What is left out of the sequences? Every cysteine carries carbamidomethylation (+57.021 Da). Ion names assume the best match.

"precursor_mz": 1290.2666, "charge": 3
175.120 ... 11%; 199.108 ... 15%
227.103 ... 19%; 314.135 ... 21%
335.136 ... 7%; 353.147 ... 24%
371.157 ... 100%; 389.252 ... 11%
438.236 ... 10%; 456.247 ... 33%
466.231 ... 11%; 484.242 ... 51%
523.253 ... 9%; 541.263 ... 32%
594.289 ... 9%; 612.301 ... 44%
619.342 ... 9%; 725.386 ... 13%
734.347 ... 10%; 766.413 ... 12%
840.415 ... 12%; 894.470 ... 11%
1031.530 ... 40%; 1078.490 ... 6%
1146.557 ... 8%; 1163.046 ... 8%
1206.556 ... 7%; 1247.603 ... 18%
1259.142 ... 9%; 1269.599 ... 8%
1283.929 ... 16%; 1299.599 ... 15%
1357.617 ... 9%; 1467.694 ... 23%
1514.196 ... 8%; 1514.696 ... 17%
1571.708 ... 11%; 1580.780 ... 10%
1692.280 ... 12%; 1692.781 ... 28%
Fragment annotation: 175.120 y1 +R | 389.252 y3 +LT | 619.342 y5 +TE | 766.413 y6 +F | 894.470 y7 +Q | 1031.530 y8 +H | 1146.557 y9 +D | 1247.603 y10 +T | 1467.694 y12 +GY | 734.347 y12^2 | 1580.780 y13 +L | 1163.046 y19^2 | 1206.556 y20^2 +S | 1299.599 y21^2 +W | 1514.196 y25^2 | 1571.708 y26^2 +D | 1692.280 y29^2 +GAI | 1514.696 y25^2 13C | 1692.781 y29^2 13C
Call: [Acetyl]-EGSGIGAIDSNLDWSHNFTNMLGYTDHQFTELTR (fairly confident, 90%)
Modifications: acetylation on the N-terminus; Chemical formula: C168H246N46O58S; Monoisotopic mass: 3867.7435 Da; Precursor mass error: +8.9 ppm; Share of listed intensity explained: 37%; Backbone bonds with an ion: 16 of 33; Protein match: Citrate synthase, mitochondrial (CS, O75390); Organism: Homo sapiens; Observed mass: 3867.778 Da

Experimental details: The sample under study is from Homo sapiens. The sample: material: bladder tissue; method: LC-MS/MS, Q Exactive HF. Peptides were generated by digestion with trypsin. Fragmentation: HCD.